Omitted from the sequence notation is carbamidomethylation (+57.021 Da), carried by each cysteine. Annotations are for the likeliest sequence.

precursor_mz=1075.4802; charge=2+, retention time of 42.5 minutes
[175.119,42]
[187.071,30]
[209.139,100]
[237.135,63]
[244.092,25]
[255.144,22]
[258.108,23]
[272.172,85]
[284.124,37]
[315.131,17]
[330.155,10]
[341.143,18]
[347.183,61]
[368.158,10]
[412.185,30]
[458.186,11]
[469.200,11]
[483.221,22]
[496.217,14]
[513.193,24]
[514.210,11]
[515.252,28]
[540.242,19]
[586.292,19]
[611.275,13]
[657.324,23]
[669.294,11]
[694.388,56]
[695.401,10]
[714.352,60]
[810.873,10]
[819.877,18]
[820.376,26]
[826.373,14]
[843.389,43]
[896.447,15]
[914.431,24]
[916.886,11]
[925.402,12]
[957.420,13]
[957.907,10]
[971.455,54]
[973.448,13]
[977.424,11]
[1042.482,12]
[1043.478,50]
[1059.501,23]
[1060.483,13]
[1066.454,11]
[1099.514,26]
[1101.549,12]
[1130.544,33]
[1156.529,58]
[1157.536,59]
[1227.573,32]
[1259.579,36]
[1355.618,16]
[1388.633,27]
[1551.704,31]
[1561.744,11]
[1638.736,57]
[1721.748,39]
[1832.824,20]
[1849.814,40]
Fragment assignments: 175.119 y1 +R, 694.388 y5, 896.447 y7 +SD, 1059.501 y8 +Y, 1130.544 y9 +A, 1259.579 y10 +E, 1388.633 y11 +E, 1551.704 y12 +Y, 957.420 y15^2 +QSM[Oxidation], 237.135 b2 +HV, 1042.482 y8-NH3, 1849.814 y15-CH4SO, 347.183 b3-H2O, 209.139 a2, 1043.478 p-CH4SO^2
Leading candidate: HVQSM[Oxidation]YEEAYSDYLKDR (confidence 99%)
Modifications: oxidation on M5
Chemical formula: C93H136N24O33S
Error: +1.7 ppm
From protein: Tetraspanin-2 (Tspan2, Q922J6)
Location: 119-135
Organism: Mus musculus
Order not fixed by the main ion series: H1-V2, Q3-M5, S11-D12, Y13-D16

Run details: Sample origin: Mus musculus. Sample conditions: strain: C57; material: sensorimotor cortex homogenate; treatment: alpha-synuclein preformed fibrils; time: 3 months post-injection; extract: phosphopeptide enrichment (PolyMAC). Protein cleavage by trypsin. Peptides were fragmented with HCD and the spectra were recorded on Orbitrap Fusion Lumos.